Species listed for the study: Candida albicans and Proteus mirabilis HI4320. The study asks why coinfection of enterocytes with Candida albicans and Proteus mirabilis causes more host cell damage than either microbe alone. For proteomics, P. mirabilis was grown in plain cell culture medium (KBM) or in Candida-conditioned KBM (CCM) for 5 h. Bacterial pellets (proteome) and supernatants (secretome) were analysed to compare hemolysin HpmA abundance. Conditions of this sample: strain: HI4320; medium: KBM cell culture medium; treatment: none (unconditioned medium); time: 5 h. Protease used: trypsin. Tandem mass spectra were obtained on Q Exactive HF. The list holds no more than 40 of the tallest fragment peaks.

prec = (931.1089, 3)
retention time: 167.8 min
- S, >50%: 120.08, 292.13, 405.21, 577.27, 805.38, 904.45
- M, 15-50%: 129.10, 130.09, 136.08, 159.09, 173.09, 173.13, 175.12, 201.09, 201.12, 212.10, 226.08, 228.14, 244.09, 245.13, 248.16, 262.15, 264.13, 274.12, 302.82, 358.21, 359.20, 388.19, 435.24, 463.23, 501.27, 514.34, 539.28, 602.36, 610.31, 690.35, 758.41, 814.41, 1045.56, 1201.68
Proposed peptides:
1) QYLIVSIEDGLNESDWDGFAYQTK (confidence 0.90)
Modified residues: none | Formula: C126H183N29O43 | Calculated monoisotopic mass: 2790.3025 Da | Precursor error: +0.9 ppm | Matched intensity: 41% | Bonds covered: 6 of 23 | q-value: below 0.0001 | Protein's organism: Proteus mirabilis | Observed mass: 2790.305 Da | Residues whose order the peaks leave open: Q1-Y2, I4-D17, G18-F19, Y21-Q22, T23-K24
Peak annotations: 120.08 = immonium F | 129.10 = y1-H2O | 130.09 = y1-NH3 | 136.08 = immonium Y | 159.09 = immonium W | 248.16 = y2 | 264.13 = a2 | 274.12 = b2-H2O | 292.13 = b2 | 358.21 = y3-H2O | 359.20 = y3-NH3 | 388.19 = b3-NH3 | 405.21 = b3 | 501.27 = b4-NH3 | 539.28 = y4 | 610.31 = y5 | 814.41 = y7